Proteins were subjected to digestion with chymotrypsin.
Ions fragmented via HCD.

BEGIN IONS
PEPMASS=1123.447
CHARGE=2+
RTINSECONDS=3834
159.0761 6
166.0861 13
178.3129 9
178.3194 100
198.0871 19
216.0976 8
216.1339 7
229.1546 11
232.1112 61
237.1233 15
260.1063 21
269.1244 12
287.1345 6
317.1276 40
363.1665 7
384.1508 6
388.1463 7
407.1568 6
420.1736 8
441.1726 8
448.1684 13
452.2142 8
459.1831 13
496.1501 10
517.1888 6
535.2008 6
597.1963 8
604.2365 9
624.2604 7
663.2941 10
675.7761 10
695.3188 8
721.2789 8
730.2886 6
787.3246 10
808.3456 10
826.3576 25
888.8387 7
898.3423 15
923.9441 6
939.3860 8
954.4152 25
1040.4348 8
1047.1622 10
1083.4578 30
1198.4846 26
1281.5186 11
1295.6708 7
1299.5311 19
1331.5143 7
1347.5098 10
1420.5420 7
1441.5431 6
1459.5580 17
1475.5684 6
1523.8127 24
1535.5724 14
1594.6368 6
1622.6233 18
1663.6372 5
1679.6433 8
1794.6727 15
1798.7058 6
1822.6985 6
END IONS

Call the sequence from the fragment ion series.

Since the precursor at m/z 1123.447 has charge 2+, its neutral mass is 2244.879 Da.

y series, C-terminal end first, starting from the mass of water plus a proton (19.018):
y1 166.0861: +147.0683 = F
y2 237.1233: +71.0372 = A
y? 452.2142: +215.0909 = maybe N + T, or Q + S; order not shown
y? 624.2604: +172.0462 = maybe D + G; order not shown
y? 787.3246: +163.0642 = Y
y? 1420.5420: +633.2174 = a gap, left open
Subtracting the last y ion from MH+: 825.34 = a gap, left open

Starting from a proton (1.007), the b series reads from the N-terminus:
b2 260.1063: +259.0990 = maybe C(+57.02) + V, or M + Q; order not shown
b3 317.1276: +57.0213 = G
b4 448.1684: +131.0408 = M
b5 535.2008: +87.0324 = S
b6 663.2941: +128.0933 = K
b7 826.3576: +163.0635 = Y
b8 954.4152: +128.0576 = Q
b9 1083.4578: +129.0426 = E
b10 1198.4846: +115.0268 = D
b11 1299.5311: +101.0465 = T
b12 1459.5580: +160.0269 = C(+57.02)
b13 1622.6233: +163.0653 = Y
b14 1679.6433: +57.0200 = G
b15 1794.6727: +115.0294 = D

That gives {259.0990}GMSKYQEDTC[+57.0215]YGD{215.0909}AF; these steps do not settle the rest.

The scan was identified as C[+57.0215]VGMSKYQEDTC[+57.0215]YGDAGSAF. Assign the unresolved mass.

Gap 259.0990 -> C[+57.0215]V (259.099)
Gap 215.0909 -> AGS (215.091)
Total: 2244.876 Da calculated, 2244.879 Da from the precursor.

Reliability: 0.99
Matched peaks: y1 (166.0861), y2 (237.1233), y5 (452.2142), y7 (624.2604), y8 (787.3246), y13 (1420.5420), y16 (1798.7058), b2 (260.1063), b3 (317.1276), b4 (448.1684), b5 (535.2008), b6 (663.2941), b7 (826.3576), b8 (954.4152), b9 (1083.4578), b10 (1198.4846), b11 (1299.5311), b12 (1459.5580), b12^2 (730.2886), b13 (1622.6233), b14 (1679.6433), b15 (1794.6727), y4-H2O (363.1665), b5-H2O (517.1888), b7-H2O (808.3456), b11-H2O (1281.5186), b12-H2O (1441.5431), b12-H2O^2 (721.2789), b15-H2O^2 (888.8387), a2 (232.1112), a4 (420.1736), a13 (1594.6368), internal SA (159.0761), internal AGS-H2O (198.0871), internal AGS (216.0976), internal SK (216.1339), internal AGSA (287.1345), internal YGDA (407.1568), internal C[+57.0215]YGD (496.1501)